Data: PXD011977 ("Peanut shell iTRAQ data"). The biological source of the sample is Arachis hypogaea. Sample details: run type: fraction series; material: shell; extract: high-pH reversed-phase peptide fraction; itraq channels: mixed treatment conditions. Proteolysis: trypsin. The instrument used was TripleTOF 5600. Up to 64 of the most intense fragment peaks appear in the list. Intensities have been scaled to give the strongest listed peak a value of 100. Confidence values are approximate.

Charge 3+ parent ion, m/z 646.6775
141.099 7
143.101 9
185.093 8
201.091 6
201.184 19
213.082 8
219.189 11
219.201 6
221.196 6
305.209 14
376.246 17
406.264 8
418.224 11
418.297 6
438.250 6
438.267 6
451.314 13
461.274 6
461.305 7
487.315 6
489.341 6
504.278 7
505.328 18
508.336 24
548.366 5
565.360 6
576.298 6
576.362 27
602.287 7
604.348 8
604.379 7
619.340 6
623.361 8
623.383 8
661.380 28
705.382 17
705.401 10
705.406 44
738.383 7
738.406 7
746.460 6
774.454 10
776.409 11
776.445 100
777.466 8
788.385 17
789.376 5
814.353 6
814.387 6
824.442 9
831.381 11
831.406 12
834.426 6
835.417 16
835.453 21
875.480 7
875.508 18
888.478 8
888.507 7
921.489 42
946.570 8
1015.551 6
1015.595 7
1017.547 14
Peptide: [+304.2054]-TVAEAVASAPDNGK[+304.2054] (0.99)
Modified residues: an iTRAQ 8-plex tag on the N-terminus and an iTRAQ 8-plex tag on K14
Calculated monoisotopic mass: 1937.0679 Da
Precursor error: -29.5 ppm
Intensity explained: 37%
Backbone bonds with an ion: 9 of 13
Source protein: Pectinesterase (Ahy_A05g025042, A0A445D7V0)
Residues: 253-266
Precursor neutral mass: 1937.011 Da
Order not fixed by the main ion series: S8-N12
Identified fragments:
141.099 7 ?
143.101 9 ?
185.093 8 ?
201.091 6 ?
201.184 19 ?
213.082 8 ?
219.189 11 ?
219.201 6 ?
221.196 6 ?
305.209 14 intact tag
376.246 17 ?
406.264 8 b1
418.224 11 ?
418.297 6 ?
438.250 6 ?
438.267 6 ?
451.314 13 y1
461.274 6 ?
461.305 7 ?
487.315 6 b2-H2O
489.341 6 ?
504.278 7 ?
505.328 18 b2
508.336 24 y2
548.366 5 a3
565.360 6 ?
576.298 6 ?
576.362 27 b3
602.287 7 ?
604.348 8 ?
604.379 7 ?
619.340 6 ?
623.361 8 ?
623.383 8 ?
661.380 28 ?
705.382 17 ?
705.401 10 ?
705.406 44 b4
738.383 7 ?
738.406 7 ?
746.460 6 ?
774.454 10 ?
776.409 11 ?
776.445 100 b5
777.466 8 ?
788.385 17 ?
789.376 5 ?
814.353 6 ?
814.387 6 ?
824.442 9 ?
831.381 11 ?
831.406 12 ?
834.426 6 ?
835.417 16 ?
835.453 21 ?
875.480 7 ?
875.508 18 b6
888.478 8 y6-NH3
888.507 7 ?
921.489 42 ?
946.570 8 b7
1015.551 6 ?
1015.595 7 ?
1017.547 14 ?